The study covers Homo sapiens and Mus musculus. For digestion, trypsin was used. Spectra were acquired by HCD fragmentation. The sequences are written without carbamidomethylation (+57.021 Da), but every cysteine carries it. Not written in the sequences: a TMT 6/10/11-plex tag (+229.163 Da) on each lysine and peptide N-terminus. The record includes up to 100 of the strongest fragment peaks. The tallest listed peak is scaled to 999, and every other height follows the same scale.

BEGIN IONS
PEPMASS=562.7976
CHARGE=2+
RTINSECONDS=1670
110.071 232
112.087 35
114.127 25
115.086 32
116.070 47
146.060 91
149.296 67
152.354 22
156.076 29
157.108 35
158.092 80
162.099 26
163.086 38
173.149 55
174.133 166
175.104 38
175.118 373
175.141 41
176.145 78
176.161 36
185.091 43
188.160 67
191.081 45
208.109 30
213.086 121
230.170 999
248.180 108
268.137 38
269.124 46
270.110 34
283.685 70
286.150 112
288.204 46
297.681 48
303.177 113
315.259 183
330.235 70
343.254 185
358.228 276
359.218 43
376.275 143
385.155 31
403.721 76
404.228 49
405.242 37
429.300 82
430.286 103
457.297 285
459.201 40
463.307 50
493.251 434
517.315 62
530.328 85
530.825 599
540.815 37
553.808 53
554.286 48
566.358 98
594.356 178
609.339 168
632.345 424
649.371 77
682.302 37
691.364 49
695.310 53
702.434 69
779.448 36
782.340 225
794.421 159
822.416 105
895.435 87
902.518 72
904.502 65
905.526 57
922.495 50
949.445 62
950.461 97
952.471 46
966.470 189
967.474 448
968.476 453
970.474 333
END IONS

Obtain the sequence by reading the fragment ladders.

Precursor m/z 562.7976, charge 2+, neutral mass 1123.581 Da.

y ladder (C-terminus first), start = water + proton (19.018):
y1 175.118: +156.100 = R
y2 303.177: +128.059 = Q
y3 493.251: +190.074 = W(+3.99)
y5 695.310: +202.059 = a gap that fits A + M, or D + S (order open)
y6 782.340: +87.030 = S
Last y ion to MH+: 342.25 = L/I with the terminal +229.16

b fragments, read from the N-terminus, starting with one proton (1.007):
b1 343.254: +342.247 = L/I with the terminal +229.16
b2 430.286: +87.032 = S
b3 517.315: +87.029 = S
b4 632.345: +115.030 = D
b5 822.416: +190.071 = W(+3.99)
Interval from the last b ion to the full peptide (MH+ less H2O): 284.16 = a gap that fits Q + R (order open)

It matches ISSDW[+3.9949]QR, which is 1123.582 Da by calculation. These steps cannot tell L from I.

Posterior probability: 90%
Peak annotations:
175.118: y1+
303.177: y2+
493.251: y3+
695.310: y5+
782.340: y6+
343.254: b1+
430.286: b2+
517.315: b3+
632.345: b4+
822.416: b5+
157.108: y1-H2O+
158.092: y1-NH3+
286.150: y2-NH3+
315.259: a1+
794.421: a5+
554.286: prec-NH3++
112.087: imm R-NH3
230.170: cleaved tag